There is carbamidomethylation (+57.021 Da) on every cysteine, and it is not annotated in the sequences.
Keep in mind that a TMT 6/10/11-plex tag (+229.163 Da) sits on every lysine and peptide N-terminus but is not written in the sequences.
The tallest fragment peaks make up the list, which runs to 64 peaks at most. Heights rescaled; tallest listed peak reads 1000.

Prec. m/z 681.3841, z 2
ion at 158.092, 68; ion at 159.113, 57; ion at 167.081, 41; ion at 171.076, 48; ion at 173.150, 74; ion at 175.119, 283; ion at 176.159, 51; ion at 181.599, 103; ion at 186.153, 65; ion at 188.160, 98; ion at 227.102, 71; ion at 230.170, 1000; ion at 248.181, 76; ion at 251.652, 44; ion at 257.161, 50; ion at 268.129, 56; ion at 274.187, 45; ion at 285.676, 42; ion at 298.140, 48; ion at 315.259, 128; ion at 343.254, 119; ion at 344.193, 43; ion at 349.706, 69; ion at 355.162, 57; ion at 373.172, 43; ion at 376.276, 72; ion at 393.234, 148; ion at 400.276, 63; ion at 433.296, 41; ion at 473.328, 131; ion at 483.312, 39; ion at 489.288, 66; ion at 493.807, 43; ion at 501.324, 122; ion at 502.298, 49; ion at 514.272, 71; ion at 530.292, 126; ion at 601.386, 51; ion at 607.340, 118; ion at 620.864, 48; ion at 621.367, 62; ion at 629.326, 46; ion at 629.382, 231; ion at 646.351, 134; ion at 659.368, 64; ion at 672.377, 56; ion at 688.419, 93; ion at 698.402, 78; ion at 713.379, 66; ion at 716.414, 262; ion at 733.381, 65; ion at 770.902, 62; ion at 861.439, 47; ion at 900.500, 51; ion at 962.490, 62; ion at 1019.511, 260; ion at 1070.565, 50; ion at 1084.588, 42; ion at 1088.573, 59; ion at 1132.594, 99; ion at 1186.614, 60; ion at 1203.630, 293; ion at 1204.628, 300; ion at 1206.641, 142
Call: LGTQSPSTSVR (prob. 0.99)
Bond coverage: 8 of 10 | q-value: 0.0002 | Measured neutral mass: 1360.754 Da | Stretches of unproven order: P6-S7, T8-S9
Peaks accounted for:
ion at 158.092, 68 <y1-NH3>; ion at 159.113, 57 <none>; ion at 167.081, 41 <none>; ion at 171.076, 48 <none>; ion at 173.150, 74 <none>; ion at 175.119, 283 <y1>; ion at 176.159, 51 <none>; ion at 181.599, 103 <none>; ion at 186.153, 65 <none>; ion at 188.160, 98 <none>; ion at 227.102, 71 <none>; ion at 230.170, 1000 <tag ion>; ion at 248.181, 76 <none>; ion at 251.652, 44 <none>; ion at 257.161, 50 <y2-NH3>; ion at 268.129, 56 <none>; ion at 274.187, 45 <y2>; ion at 285.676, 42 <none>; ion at 298.140, 48 <none>; ion at 315.259, 128 <a1>; ion at 343.254, 119 <b1>; ion at 344.193, 43 <y3-NH3>; ion at 349.706, 69 <none>; ion at 355.162, 57 <none>; ion at 373.172, 43 <internal SPST>; ion at 376.276, 72 <none>; ion at 393.234, 148 <none>; ion at 400.276, 63 <b2>; ion at 433.296, 41 <none>; ion at 473.328, 131 <a3>; ion at 483.312, 39 <b3-H2O>; ion at 489.288, 66 <none>; ion at 493.807, 43 <none>; ion at 501.324, 122 <b3>; ion at 502.298, 49 <none>; ion at 514.272, 71 <none>; ion at 530.292, 126 <none>; ion at 601.386, 51 <a4>; ion at 607.340, 118 <none>; ion at 620.864, 48 <none>; ion at 621.367, 62 <none>; ion at 629.326, 46 <y6-NH3>; ion at 629.382, 231 <b4>; ion at 646.351, 134 <y6>; ion at 659.368, 64 <none>; ion at 672.377, 56 <parent-H2O^2>; ion at 688.419, 93 <a5>; ion at 698.402, 78 <b5-H2O>; ion at 713.379, 66 <none>; ion at 716.414, 262 <b5>; ion at 733.381, 65 <y7>; ion at 770.902, 62 <none>; ion at 861.439, 47 <y8>; ion at 900.500, 51 <b7>; ion at 962.490, 62 <y9>; ion at 1019.511, 260 <y10>; ion at 1070.565, 50 <b9-H2O>; ion at 1084.588, 42 <none>; ion at 1088.573, 59 <b9>; ion at 1132.594, 99 <none>; ion at 1186.614, 60 <none>; ion at 1203.630, 293 <none>; ion at 1204.628, 300 <none>; ion at 1206.641, 142 <none>

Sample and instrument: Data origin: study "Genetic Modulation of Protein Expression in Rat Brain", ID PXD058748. The sample originates from Rattus norvegicus. Experimental condition: material: whole brain. Proteins were proteolysed with trypsin. Instrument and fragmentation method: Orbitrap Fusion, HCD.